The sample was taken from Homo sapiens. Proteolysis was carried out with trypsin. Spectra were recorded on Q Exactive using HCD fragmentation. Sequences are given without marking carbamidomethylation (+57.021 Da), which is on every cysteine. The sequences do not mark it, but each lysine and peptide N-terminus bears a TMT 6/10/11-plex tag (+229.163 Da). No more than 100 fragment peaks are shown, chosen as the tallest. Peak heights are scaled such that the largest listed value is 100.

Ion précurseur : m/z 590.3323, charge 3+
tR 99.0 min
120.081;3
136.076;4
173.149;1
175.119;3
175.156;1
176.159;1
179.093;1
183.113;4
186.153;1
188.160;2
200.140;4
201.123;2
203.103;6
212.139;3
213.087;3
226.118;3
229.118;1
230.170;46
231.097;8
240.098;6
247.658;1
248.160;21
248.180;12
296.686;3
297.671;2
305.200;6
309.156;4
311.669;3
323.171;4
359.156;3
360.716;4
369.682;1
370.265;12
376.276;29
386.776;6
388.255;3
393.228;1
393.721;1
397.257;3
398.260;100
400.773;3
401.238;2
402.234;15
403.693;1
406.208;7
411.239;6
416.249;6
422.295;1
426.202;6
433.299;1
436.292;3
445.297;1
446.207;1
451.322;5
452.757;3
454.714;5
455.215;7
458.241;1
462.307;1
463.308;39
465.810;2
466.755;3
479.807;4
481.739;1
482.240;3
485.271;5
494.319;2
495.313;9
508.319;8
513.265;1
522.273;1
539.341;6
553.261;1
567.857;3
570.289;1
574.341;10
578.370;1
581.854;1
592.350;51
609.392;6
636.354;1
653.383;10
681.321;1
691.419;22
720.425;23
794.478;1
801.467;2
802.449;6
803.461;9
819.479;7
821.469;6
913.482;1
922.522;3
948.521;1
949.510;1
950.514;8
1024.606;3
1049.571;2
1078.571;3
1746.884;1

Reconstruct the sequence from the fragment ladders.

Precursor record: m/z 590.3323 | charge 3+ | neutral mass 1767.975 Da.

The y series is read from the C-terminus and starts from water plus a proton (19.018):
y1 376.276: +357.258 = K(+229.16)
y2 463.308: +87.032 = S
y3 592.350: +129.042 = E
y4 691.419: +99.069 = V
y5 819.479: +128.060 = Q
y6 948.521: +129.042 = E
y7 1049.571: +101.050 = T
From the last y ion to the intact peptide (MH+): 719.41 = a gap, left open

The b-ion series, read from the N-terminus, with a start of 1.007 (one proton):
b2 398.260: +397.253 = tentatively A + P, after taking off the terminal +229.16, order unknown
b3 495.313: +97.053 = P
b5 720.425: +225.112 = tentatively P + Q, order unknown
b6 821.469: +101.044 = T
b7 950.514: +129.045 = E
b8 1078.571: +128.057 = Q

Result: {397.253}P{225.112}TEQVESK, incomplete where a mass is shown.

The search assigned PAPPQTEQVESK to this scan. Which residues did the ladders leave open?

[+229.1629]-PA accounts for the 397.253 gap (calc. 397.253).
PQ accounts for the 225.112 gap (calc. 225.111).
Peptide mass: 1767.977 Da (calculated).

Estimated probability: 99%
Labelled peaks:
* 201.123 = internal VE-CO
* 203.103 = internal TE-CO
* 213.087 = internal TE-H2O
* 226.118 = internal PQ
* 229.118 = internal VE
* 230.170 = cleaved tag
* 231.097 = internal TE
* 323.171 = internal PPQ
* 359.156 = internal QTE
* 370.265 = a2
* 376.276 = y1
* 398.260 = b2
* 401.238 = y5-H2O 2+
* 445.297 = y2-H2O
* 463.308 = y2
* 495.313 = b3
* 553.261 = internal PPQTE
* 574.341 = y3-H2O
* 592.350 = y3
* 681.321 = internal PPQTEQ
* 691.419 = y4
* 720.425 = b5
* 801.467 = y5-H2O
* 802.449 = y5-NH3
* 803.461 = b6-H2O
* 819.479 = y5
* 821.469 = b6
* 922.522 = a7
* 948.521 = y6
* 950.514 = b7
* 1049.571 = y7
* 1078.571 = b8